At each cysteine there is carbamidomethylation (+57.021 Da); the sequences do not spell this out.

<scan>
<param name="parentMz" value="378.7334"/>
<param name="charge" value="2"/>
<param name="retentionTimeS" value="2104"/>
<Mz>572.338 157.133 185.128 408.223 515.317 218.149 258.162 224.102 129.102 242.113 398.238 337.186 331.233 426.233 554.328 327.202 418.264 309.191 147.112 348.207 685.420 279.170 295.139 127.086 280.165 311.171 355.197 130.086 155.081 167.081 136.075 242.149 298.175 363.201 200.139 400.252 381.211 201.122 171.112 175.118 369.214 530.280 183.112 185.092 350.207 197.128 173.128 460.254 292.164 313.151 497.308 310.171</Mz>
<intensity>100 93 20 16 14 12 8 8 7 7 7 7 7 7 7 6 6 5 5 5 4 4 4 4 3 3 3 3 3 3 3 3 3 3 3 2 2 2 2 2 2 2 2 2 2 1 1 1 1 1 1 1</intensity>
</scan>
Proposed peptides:
1. ALGPSLAK (prob. 0.99)
Theoretical neutral mass: 755.4541 Da
Mass error: -2.5 ppm
Cleavages seen: 7 of 7
From protein: Zinc finger protein 408 (ZNF408, Q9H9D4)
Species: Homo sapiens
Assignments:
int(GP-CO): 127.09
y1-H2O: 129.10
y1-NH3: 130.09
y1: 147.11
int(GP): 155.08
a2: 157.13
int(PS-H2O): 167.08
int(LG): 171.11
int(PS): 185.09
b2: 185.13
y2-H2O: 200.14
y2-NH3: 201.12
y2: 218.15
int(GPS-H2O): 224.10
int(GPS): 242.11
b3: 242.15
y5^2: 258.16
int(PSL-H2O): 280.17
int(PSL): 298.18
y3: 331.23
int(LGPS): 355.20
int(PSLA): 369.21
a5: 398.24
y4-H2O: 400.25
b5-H2O: 408.22
y4: 418.26
b5: 426.23
y5-H2O: 497.31
y5: 515.32
y6-H2O: 554.33
y6: 572.34
y7: 685.42

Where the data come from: The sample was prepared from Homo sapiens. The spectra were recorded with HCD fragmentation.